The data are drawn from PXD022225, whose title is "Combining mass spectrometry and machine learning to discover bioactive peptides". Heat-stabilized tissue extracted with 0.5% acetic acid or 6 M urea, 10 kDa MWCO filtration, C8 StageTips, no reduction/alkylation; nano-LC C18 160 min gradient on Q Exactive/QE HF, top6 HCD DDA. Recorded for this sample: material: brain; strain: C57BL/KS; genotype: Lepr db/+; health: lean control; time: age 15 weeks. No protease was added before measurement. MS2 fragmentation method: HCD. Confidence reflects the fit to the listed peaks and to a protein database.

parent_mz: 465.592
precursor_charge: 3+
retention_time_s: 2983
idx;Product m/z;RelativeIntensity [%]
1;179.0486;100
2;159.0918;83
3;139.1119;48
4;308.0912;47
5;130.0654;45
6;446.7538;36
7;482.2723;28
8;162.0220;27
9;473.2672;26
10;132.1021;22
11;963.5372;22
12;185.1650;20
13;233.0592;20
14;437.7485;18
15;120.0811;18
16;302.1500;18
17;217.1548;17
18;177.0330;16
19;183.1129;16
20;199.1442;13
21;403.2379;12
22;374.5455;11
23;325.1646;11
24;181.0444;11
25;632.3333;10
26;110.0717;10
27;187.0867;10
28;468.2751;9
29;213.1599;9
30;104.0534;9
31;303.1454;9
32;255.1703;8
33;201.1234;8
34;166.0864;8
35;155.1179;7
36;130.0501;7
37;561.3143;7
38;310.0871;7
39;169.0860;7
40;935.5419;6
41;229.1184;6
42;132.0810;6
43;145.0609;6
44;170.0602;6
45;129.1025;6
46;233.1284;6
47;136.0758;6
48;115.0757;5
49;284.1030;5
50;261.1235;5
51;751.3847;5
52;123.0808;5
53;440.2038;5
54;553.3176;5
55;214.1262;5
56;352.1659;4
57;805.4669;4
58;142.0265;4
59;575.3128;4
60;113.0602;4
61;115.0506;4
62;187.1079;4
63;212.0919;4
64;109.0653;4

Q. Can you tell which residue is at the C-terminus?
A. Leucine or isoleucine (L/I).

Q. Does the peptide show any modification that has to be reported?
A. Modifications to report: none.

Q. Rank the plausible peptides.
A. VLIRHGESAWNL, high

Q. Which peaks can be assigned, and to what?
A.
110.0717	H immonium
132.1021	y1
159.0918	W immonium
185.1650	a2
213.1599	b2
229.1184	y2-NH3
403.2379	b7++
437.7485	b8-H2O++
446.7538	b8++
473.2672	b9-H2O++
482.2723	b9++
575.3128	b10++
632.3333	b11++
805.4669	b7
935.5419	a9
963.5372	b9

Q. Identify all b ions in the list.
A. b2, b7, b8, b9, b10 and b11.

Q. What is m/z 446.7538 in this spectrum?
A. The m/z 446.7538 peak is b8++, meaning the first 8 residues (VLIRHGES), charge 2+.

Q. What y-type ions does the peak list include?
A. y1.